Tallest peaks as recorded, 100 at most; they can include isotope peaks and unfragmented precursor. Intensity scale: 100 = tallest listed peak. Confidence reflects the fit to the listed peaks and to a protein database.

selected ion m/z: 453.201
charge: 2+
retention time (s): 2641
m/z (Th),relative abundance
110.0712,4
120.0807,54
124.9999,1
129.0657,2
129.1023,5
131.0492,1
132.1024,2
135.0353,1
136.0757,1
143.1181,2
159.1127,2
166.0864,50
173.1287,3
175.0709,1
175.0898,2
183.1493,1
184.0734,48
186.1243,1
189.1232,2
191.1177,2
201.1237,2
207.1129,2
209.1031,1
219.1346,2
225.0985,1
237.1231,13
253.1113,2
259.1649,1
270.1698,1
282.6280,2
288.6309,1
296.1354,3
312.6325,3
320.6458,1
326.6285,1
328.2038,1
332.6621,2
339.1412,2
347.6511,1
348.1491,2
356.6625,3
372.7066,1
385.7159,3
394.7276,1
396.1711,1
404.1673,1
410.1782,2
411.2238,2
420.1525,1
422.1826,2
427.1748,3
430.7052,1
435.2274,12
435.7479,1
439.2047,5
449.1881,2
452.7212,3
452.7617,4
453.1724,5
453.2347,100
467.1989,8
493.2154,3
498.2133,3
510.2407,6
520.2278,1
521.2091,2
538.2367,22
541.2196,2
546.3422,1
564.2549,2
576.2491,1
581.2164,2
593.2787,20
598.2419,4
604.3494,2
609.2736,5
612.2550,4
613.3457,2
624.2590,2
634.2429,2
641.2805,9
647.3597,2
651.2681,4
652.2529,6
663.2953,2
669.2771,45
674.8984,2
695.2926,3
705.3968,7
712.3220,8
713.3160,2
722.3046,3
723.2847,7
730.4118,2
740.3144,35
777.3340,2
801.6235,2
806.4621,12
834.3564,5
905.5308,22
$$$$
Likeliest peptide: AGNSHAMAF
Confidence in the match: 99%
Mods: none | Backbone bonds with an ion: 8 of 8 | Source protein: Protein sel-1 homolog 1 (SEL1L, Q9UBV2) | Residues: 407-415
Peak labels:
166.0864 → y1
237.1231 → y2
439.2047 → y4
288.6309 → y5^2
663.2953 → y6
777.3340 → y7
834.3564 → y8
129.0657 → b2
467.1989 → b5
538.2367 → b6
669.2771 → b7
740.3144 → b8
225.0985 → b3-H2O
449.1881 → b5-H2O
520.2278 → b6-H2O
521.2091 → b6-NH3
651.2681 → b7-H2O
652.2529 → b7-NH3
326.6285 → b7-NH3^2
722.3046 → b8-H2O
723.2847 → b8-NH3
510.2407 → a6
641.2805 → a7
712.3220 → a8
209.1031 → int. HA
296.1354 → int. SHA
339.1412 → int. NSH
410.1782 → int. NSHA
427.1748 → int. SHAM
110.0712 → immonium H
120.0807 → immonium F

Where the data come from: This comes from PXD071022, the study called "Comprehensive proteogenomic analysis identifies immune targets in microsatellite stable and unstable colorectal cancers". The sample is from Homo sapiens. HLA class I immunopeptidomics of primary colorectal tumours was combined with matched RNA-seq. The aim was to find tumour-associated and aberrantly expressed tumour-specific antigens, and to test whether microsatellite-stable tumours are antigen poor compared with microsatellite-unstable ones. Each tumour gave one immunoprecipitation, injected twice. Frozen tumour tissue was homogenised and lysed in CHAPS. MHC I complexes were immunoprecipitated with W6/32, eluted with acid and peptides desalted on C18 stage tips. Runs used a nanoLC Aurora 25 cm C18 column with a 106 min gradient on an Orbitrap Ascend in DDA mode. Experimental condition: material: primary tumor tissue (colon); clinical group: gastrointestinal stromal tumor; extract: HLA class I peptides (W6/32 immunoprecipitation). No protease digestion was performed before the peptides were measured. Mass spectrometer used: Orbitrap Ascend.